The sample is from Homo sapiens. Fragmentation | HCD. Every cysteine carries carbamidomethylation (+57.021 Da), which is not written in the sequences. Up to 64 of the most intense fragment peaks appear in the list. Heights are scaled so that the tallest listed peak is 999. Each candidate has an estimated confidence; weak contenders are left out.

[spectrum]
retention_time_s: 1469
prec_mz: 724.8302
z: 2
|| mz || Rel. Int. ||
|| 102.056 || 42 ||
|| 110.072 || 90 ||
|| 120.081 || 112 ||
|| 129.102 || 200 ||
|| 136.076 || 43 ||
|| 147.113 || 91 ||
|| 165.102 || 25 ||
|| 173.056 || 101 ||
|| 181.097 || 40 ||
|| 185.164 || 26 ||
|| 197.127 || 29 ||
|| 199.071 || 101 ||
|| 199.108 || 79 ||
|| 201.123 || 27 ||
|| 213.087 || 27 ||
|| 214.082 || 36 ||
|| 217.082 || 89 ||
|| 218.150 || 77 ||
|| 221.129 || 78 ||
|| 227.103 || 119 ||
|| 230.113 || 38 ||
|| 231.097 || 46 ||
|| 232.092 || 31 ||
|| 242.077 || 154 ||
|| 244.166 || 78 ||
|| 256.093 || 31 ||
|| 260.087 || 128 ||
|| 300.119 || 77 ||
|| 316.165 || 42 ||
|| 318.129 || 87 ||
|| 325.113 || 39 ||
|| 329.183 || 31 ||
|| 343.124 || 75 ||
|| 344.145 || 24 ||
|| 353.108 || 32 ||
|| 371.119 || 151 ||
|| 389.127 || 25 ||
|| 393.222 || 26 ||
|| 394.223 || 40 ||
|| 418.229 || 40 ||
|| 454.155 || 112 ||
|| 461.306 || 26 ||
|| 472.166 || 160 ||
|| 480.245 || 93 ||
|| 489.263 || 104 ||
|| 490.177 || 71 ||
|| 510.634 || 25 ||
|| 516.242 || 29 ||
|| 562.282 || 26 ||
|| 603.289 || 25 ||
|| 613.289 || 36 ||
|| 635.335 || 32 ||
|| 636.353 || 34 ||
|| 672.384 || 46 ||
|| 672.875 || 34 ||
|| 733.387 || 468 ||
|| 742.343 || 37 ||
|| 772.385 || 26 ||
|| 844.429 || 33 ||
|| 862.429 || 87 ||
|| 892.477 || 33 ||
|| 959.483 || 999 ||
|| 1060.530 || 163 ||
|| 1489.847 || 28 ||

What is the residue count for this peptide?
It contains 14 residues.

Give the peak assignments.
immonium E (102.056), immonium F (120.081), y1-H2O (129.102), y1 (147.113), b2 (173.056), internal-TP-H2O (181.097), internal-SE-H2O (199.071), internal-TP (199.108), y2-NH3 (201.123), internal-ET-H2O (213.087), internal-SE (217.082), y2 (218.150), internal-PE (227.103), internal-ET (231.097), a3 (232.092), b3-H2O (242.077), b3 (260.087), internal-SET-H2O (300.119), internal-PFA (316.165), internal-SET (318.129), y3-H2O (329.183), b4-H2O (371.119), b4 (389.127), y4 (418.229), b5-H2O (472.166), y9(2+) (480.245), y5 (489.263), b5 (490.177), internal-PFAAE (516.242), y7 (733.387), y8 (862.429), y9 (959.483), y10 (1060.530)

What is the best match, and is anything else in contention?
DGSETPEPFAAEAK
Assignment confidence: very high, 99%

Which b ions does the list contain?
b2, b3, b4 and b5.

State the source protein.
Staphylococcal nuclease domain-containing protein 1 (SND1, Q7KZF4), residues 236 to 249.